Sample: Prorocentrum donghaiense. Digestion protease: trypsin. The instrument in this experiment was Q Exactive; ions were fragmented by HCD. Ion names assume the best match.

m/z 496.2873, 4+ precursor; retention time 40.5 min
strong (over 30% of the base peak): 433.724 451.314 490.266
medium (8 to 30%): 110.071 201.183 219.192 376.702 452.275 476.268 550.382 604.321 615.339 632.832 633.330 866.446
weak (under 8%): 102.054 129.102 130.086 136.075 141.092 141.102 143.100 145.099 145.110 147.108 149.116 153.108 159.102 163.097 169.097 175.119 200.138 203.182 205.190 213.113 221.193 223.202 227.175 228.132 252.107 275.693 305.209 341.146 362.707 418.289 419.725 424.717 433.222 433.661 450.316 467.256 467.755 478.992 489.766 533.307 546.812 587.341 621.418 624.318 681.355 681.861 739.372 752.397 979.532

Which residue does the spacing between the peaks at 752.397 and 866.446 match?
Gap: 114.049 | Match: asparagine (N) | Residue mass: 114.043

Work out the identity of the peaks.
451.314 -> y1, 550.382 -> y2, 275.693 -> y2++, 621.418 -> y3, 452.275 -> b1, 615.339 -> b2, 752.397 -> b3, 376.702 -> b3++, 866.446 -> b4, 433.724 -> b4++, 979.532 -> b5, 490.266 -> b5++, 546.812 -> b6++, 604.321 -> b7++, 632.832 -> b8++, 681.355 -> b9++, 424.717 -> b4-H2O++, 624.318 -> b8-NH3++, 587.341 -> a2, 141.102 -> int(PA-CO), 169.097 -> int(PA), 200.138 -> int(NI-CO), 227.175 -> int(II), 228.132 -> int(NI), 252.107 -> int(HN), 341.146 -> int(DGPA), 110.071 -> imm. H, 136.075 -> imm. Y, 305.209 -> intact tag, 633.330 -> b8++ isotope, 681.861 -> b9++ isotope

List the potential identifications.
(itraq8)-FYHNIIDGPAVK(itraq8)
Reliability: 99%